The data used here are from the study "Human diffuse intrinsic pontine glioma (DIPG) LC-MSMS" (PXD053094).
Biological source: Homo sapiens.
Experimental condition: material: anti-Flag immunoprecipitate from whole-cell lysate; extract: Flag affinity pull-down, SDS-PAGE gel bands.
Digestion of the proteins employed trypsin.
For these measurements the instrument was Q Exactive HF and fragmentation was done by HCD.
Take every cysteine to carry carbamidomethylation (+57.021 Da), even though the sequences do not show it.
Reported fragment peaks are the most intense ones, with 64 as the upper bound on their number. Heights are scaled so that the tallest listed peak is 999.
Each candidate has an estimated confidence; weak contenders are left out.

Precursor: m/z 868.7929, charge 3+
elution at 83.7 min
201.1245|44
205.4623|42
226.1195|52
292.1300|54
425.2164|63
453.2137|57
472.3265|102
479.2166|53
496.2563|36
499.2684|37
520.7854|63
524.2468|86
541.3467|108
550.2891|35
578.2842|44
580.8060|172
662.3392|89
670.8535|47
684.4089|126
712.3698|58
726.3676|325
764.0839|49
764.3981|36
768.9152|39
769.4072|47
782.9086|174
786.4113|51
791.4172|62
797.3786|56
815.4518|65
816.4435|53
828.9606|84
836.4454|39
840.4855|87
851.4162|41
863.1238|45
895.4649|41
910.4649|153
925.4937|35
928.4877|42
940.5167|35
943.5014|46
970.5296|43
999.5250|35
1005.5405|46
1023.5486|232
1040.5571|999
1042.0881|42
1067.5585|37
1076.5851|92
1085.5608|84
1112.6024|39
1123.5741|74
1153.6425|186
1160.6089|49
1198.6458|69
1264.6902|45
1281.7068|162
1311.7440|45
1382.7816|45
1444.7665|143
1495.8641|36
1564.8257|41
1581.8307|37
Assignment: VTDHATTALLHYQLPQMPDVVVR (0.99)
Formula: C116H186N32O34S | Calculated monoisotopic mass: 2603.3530 Da | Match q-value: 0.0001 | Protein: Mediator of RNA polymerase II transcription subunit 27 (MED27, Q6P2C8) | Residues: 242-264 | Species: Homo sapiens | Observed mass: 2603.357 Da | Order taken from the database: V1-T2, D3-H4, T6-A8, P18-D19, V20-R23
Fragment ions: 472.3265 = y(4) | 684.4089 = y(6) | 815.4518 = y(7) | 943.5014 = y(8) | 1040.5571 = y(9) | 520.7854 = y(9)++ | 1153.6425 = y(10) | 1281.7068 = y(11) | 1444.7665 = y(12) | 1581.8307 = y(13) | 791.4172 = y(13)++ | 1076.5851 = y(19)++ | 201.1245 = b(2) | 453.2137 = b(4) | 524.2468 = b(5) | 797.3786 = b(8) | 910.4649 = b(9) | 1023.5486 = b(10) | 1160.6089 = b(11) | 580.8060 = b(11)++ | 662.3392 = b(12)++ | 726.3676 = b(13)++ | 1564.8257 = b(14) | 782.9086 = b(14)++ | 895.4649 = b(16)++ | 925.4937 = y(8)-H2O | 1264.6902 = y(11)-NH3 | 1005.5405 = b(10)-H2O | 425.2164 = a(4) | 496.2563 = a(5) | 863.1238 = parent-NH3+++ | 226.1195 = int PQ | 292.1300 = int YQ